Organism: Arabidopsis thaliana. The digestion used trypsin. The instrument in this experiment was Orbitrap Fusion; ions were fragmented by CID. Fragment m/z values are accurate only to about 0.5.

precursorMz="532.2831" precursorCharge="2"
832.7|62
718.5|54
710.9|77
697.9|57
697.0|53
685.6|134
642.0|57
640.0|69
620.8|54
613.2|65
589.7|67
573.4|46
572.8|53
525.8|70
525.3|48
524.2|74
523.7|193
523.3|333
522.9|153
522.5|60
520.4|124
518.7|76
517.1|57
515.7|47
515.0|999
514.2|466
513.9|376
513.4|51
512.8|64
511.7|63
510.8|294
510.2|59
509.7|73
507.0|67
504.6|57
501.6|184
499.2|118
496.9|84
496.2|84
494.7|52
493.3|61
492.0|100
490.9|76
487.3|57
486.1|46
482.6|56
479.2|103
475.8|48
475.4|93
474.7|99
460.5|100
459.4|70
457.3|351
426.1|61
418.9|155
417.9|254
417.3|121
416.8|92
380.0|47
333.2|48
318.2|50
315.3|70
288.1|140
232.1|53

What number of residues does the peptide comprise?
A total of 10 residues.

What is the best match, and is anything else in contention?
GSSFLDPKGR (high, 98%)

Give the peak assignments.
416.8 (y7(2+) or b8(2+)), 457.3 (y4), 460.5 (y8(2+)), 523.3 (p-18(2+)), 685.6 (y6)

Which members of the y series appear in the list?
y4, y6 and y8.

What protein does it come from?
Oxygen-evolving enhancer protein 1-1, chloroplastic (PSBO1, P23321), residues 238 to 247; number of other genes with the same peptide: 5.

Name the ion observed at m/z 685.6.
m/z 685.6 is identified as y6, representing the last 6 residues (LDPKGR), charge 1+.